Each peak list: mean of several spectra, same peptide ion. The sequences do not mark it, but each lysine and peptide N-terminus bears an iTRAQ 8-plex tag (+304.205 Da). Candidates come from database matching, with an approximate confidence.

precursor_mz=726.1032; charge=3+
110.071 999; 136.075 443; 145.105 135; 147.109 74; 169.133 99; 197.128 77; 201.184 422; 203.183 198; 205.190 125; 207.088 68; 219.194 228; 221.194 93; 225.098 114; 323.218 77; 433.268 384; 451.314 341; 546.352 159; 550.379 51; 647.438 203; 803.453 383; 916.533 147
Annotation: y1 451.314, y2 550.379, y3 647.438, b1 433.268, b2 546.352, b4 803.453, b5 916.533, int. PV-CO 169.133, int. PV 197.128, int. HS-H2O 207.088, int. HS 225.098, imm(H) 110.071, imm(Y) 136.075
Leading candidate: QIEQIYLHSLPVK - firm
Mods: only the fixed ones | Molecular formula: C87[13C]14H166N24[15N]2O26 | Calculated monoisotopic mass: 2175.2877 Da | Species: Arabidopsis thaliana | Stretches of unproven order: E3-Q4, Y6-L10

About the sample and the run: Material from Arabidopsis thaliana was analysed. MS/MS fragmentation: HCD.